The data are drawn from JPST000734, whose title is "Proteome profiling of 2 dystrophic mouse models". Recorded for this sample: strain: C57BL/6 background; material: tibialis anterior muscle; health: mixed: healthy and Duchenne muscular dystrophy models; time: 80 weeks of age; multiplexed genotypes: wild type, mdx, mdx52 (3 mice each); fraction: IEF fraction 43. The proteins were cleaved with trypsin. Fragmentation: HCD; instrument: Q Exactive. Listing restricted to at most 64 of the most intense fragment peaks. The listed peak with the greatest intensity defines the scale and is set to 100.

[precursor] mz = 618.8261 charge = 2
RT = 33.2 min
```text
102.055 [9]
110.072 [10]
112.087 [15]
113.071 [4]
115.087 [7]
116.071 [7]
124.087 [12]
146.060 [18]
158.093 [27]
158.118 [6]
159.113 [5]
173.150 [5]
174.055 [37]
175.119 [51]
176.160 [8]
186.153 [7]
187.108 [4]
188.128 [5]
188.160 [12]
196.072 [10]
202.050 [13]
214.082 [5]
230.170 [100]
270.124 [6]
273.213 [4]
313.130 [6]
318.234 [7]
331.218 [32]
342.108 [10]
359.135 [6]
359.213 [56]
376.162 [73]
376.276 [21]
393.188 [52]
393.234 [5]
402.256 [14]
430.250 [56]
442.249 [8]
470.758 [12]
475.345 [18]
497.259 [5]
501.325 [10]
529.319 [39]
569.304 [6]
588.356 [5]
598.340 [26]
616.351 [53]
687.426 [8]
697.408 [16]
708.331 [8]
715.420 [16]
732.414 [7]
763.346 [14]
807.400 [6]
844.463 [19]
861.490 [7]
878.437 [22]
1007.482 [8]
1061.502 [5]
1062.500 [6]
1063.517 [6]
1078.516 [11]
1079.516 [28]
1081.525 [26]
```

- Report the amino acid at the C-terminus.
  R, that is, arginine.

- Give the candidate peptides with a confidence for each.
  [+229.1629]-EAVSVEW[+31.9898]R [fairly high, 90%]

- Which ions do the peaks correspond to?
  175.119 -> y1 +R, 393.188 -> y2 +W[+31.9898], 708.331 -> y5 +SVE, 807.400 -> y6 +V, 878.437 -> y7 +A, 359.213 -> b1 +[+229.1629]-E, 430.250 -> b2 +A, 529.319 -> b3 +V, 616.351 -> b4 +S, 715.420 -> b5 +V, 844.463 -> b6 +E, 158.093 -> y1-17, 376.162 -> y2-17, 598.340 -> b4-18, 697.408 -> b5-18, 331.218 -> a1, 402.256 -> a2, 501.325 -> a3, 588.356 -> a4, 687.426 -> a5, 159.113 -> int VS-28, 187.108 -> int VS, 102.055 -> immonium E, 112.087 -> immonium R-17, 230.170 -> cleaved tag

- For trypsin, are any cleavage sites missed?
  No, none.